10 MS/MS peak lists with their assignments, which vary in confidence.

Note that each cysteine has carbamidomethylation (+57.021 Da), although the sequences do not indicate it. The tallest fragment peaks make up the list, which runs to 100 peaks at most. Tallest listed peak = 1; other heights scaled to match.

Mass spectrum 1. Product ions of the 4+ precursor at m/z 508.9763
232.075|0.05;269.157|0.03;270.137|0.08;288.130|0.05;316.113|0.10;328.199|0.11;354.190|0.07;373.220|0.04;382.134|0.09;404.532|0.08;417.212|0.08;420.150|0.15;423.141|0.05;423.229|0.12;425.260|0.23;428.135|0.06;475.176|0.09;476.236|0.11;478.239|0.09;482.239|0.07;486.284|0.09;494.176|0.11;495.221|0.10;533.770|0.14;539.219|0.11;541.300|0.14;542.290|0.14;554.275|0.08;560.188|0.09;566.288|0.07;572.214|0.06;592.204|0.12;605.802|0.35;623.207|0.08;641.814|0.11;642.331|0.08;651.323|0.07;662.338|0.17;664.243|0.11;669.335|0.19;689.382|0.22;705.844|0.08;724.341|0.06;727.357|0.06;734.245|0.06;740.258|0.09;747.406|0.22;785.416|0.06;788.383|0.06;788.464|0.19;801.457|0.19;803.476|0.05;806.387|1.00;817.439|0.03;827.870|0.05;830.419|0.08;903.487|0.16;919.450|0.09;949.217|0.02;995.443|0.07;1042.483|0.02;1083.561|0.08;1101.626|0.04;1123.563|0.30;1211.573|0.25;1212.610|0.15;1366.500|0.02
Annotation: none
Best match: unassigned
Neutral mass: 2031.876 Da

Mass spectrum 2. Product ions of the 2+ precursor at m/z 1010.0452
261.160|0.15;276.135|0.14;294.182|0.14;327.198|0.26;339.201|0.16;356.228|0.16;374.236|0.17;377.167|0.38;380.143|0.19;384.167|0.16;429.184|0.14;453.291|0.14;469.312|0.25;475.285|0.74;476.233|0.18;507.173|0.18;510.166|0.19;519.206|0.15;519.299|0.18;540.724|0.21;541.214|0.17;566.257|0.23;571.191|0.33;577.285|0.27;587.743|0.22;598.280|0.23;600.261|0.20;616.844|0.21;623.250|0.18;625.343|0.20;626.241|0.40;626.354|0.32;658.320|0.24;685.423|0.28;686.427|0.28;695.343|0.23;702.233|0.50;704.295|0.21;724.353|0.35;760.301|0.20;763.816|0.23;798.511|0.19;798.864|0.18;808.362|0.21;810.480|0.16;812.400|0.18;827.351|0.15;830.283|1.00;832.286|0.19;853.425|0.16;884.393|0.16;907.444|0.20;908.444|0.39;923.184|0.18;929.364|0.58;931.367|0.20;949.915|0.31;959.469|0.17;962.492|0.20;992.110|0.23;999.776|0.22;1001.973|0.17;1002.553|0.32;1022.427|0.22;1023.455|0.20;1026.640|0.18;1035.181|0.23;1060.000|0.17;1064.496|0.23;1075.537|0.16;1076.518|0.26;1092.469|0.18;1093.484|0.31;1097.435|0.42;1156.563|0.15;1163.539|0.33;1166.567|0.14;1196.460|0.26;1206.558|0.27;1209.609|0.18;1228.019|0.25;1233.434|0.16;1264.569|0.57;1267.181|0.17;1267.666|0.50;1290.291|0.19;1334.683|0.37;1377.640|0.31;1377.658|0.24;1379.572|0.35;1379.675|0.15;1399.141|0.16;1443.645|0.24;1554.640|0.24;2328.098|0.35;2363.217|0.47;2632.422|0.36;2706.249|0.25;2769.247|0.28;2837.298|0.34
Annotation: none
Best match: no peptide assigned
Neutral mass: 2018.076 Da

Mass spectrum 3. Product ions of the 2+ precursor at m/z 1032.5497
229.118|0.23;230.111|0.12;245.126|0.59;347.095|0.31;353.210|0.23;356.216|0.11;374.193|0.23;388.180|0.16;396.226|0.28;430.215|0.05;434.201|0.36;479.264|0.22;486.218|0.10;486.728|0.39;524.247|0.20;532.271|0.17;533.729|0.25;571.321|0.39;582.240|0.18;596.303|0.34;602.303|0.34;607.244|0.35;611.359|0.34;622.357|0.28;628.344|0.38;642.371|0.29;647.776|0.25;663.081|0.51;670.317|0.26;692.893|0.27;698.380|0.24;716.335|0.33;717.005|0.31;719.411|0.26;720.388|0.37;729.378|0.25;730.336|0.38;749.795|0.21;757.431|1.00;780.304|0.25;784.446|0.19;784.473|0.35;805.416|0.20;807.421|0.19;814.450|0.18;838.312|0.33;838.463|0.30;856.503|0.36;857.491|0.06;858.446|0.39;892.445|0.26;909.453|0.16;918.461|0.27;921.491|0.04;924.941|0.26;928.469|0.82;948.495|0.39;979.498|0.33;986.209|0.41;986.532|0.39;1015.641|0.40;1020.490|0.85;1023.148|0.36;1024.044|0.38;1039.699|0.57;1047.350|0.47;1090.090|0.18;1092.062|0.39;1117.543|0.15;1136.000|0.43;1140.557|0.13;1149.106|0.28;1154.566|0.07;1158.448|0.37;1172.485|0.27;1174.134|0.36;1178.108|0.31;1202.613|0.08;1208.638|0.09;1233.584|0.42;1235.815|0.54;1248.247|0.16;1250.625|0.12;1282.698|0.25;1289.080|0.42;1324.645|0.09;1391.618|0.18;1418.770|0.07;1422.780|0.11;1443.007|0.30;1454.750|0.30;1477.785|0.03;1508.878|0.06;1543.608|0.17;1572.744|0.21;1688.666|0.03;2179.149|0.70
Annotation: none
Best match: unidentified
Neutral mass: 2063.085 Da

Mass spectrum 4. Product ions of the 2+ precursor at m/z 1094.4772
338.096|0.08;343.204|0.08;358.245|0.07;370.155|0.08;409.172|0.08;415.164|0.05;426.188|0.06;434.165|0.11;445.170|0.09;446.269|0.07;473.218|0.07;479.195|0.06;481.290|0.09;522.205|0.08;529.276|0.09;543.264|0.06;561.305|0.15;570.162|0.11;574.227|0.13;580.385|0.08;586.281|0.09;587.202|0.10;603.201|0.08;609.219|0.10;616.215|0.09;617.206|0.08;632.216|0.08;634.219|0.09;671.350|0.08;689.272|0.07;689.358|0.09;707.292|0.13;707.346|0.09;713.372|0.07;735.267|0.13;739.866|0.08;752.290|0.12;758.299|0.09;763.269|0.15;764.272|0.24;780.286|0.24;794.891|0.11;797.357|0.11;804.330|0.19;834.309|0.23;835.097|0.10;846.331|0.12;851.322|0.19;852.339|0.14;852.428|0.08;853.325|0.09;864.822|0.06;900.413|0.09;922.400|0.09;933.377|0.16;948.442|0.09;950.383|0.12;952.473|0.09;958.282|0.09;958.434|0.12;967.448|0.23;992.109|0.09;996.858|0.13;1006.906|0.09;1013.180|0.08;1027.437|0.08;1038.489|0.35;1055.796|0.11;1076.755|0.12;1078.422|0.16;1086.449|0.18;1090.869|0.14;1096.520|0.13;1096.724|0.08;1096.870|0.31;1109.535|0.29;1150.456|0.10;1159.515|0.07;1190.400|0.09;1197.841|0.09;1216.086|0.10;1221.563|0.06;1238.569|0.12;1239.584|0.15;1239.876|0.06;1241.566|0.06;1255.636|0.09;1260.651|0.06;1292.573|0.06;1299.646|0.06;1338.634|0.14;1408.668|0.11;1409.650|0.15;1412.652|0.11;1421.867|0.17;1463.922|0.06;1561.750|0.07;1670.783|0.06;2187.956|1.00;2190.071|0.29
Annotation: none
Best match: not identified
Neutral mass: 2186.940 Da

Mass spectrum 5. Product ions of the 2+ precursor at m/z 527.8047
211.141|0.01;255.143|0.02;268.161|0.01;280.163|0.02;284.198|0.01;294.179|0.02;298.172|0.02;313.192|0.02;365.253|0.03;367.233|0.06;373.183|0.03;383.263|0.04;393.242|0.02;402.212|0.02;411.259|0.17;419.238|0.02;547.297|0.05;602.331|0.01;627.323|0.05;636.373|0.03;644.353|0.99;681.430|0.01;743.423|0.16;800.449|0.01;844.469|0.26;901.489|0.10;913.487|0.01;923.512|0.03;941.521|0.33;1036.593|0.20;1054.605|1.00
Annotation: none
Best match: not identified
Neutral mass: 1053.595 Da

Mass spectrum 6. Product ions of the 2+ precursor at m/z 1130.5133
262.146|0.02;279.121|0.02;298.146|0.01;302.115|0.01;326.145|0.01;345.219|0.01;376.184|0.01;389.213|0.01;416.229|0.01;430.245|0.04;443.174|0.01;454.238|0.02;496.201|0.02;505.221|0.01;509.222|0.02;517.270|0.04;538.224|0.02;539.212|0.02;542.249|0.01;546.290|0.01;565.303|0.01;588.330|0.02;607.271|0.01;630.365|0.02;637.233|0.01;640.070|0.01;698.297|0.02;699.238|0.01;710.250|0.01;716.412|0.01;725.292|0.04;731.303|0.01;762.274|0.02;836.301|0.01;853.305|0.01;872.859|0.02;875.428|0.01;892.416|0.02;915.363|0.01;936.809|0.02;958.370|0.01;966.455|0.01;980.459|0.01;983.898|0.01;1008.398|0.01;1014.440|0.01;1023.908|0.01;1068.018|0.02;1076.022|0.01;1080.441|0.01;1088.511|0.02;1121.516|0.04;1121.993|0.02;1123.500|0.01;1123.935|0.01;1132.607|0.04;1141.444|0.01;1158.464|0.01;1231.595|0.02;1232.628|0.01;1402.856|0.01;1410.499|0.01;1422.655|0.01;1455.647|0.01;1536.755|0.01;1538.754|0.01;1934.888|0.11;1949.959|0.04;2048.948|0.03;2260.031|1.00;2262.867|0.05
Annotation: none
Best match: none found
Neutral mass: 2259.012 Da

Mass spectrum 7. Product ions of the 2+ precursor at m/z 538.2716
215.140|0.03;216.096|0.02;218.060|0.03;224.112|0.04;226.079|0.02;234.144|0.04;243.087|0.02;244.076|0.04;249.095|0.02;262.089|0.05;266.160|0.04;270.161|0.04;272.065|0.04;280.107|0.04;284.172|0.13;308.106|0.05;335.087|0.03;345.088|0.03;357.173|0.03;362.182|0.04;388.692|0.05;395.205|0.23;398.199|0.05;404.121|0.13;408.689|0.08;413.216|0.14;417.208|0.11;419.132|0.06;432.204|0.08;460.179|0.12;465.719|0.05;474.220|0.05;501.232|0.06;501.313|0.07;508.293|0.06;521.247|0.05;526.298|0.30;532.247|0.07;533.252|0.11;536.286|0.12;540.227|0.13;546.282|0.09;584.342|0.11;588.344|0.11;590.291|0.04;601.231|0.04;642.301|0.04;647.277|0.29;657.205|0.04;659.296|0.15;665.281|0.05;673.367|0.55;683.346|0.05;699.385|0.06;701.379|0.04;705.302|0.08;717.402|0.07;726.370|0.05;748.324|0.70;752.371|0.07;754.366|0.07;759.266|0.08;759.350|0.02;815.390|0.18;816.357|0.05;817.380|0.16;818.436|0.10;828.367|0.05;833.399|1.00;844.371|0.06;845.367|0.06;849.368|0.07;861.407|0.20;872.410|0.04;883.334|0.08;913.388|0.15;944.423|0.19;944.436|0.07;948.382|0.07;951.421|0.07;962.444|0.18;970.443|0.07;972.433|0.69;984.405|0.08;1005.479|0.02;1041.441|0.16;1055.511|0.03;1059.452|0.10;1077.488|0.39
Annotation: none
Best match: unidentified
Neutral mass: 1074.529 Da

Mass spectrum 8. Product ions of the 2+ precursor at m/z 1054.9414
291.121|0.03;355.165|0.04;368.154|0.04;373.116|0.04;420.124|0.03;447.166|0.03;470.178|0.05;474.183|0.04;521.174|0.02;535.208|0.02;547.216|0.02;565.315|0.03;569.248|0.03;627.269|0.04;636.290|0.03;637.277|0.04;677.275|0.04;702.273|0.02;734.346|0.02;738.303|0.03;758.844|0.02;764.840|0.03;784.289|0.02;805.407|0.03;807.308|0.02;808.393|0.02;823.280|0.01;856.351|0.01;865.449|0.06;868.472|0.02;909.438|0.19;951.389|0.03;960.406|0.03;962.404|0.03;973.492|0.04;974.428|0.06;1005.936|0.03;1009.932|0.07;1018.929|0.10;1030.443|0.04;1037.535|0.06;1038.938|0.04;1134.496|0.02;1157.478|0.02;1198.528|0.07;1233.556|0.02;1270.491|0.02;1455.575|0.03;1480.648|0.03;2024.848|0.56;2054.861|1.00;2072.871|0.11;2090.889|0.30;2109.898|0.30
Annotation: none
Best match: unknown
Neutral mass: 2107.868 Da

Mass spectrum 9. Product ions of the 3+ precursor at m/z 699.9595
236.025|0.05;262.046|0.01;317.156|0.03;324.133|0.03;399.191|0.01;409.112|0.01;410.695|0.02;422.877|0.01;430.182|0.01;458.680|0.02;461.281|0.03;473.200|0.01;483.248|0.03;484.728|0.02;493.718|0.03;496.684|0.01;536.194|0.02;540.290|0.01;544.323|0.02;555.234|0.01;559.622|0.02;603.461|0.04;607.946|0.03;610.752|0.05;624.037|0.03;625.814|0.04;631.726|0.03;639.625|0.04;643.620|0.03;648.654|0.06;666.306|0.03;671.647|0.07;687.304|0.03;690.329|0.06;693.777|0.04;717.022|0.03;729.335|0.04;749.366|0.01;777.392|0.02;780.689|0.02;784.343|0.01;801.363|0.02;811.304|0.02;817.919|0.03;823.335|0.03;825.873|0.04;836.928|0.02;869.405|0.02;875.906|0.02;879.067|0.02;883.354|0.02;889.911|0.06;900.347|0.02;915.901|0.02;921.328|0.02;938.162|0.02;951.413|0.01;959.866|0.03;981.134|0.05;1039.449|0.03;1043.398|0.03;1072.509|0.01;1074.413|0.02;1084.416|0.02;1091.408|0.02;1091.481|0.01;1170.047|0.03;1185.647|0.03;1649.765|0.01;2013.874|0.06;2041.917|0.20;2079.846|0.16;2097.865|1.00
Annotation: none
Best match: unknown
Neutral mass: 2096.857 Da

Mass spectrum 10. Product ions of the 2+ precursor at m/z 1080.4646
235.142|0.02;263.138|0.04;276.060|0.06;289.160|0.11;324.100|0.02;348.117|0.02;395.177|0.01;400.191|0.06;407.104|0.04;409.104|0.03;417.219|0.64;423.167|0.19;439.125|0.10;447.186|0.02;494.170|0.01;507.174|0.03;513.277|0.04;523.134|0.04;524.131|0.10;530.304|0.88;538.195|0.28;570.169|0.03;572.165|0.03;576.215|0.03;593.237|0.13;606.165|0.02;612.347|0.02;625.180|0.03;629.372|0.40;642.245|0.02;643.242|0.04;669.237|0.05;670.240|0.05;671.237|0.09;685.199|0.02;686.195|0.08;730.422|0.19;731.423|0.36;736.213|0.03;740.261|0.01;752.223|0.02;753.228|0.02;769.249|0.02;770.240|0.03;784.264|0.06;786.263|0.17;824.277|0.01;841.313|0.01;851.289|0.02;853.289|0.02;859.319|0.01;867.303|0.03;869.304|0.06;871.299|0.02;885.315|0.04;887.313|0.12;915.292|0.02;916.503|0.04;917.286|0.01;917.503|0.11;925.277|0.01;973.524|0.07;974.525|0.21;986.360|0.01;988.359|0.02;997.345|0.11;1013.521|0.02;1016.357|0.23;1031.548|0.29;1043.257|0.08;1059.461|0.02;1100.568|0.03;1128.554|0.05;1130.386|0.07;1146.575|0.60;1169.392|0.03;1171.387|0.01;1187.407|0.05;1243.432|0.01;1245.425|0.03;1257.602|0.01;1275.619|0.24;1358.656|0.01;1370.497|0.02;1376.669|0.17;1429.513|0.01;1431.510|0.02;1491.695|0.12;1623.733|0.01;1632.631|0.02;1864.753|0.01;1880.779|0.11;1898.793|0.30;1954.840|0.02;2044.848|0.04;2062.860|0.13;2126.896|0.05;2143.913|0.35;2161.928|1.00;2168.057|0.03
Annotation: none
Best match: unidentified
Neutral mass: 2158.915 Da

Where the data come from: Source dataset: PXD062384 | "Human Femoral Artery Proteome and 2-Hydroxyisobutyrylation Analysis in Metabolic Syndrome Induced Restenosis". In terms of species, the sample is from Homo sapiens. The proteins were cleaved with trypsin. Instrument used: timsTOF Pro. Where isotope peaks gave a fragment's charge, it was converted to its singly charged m/z.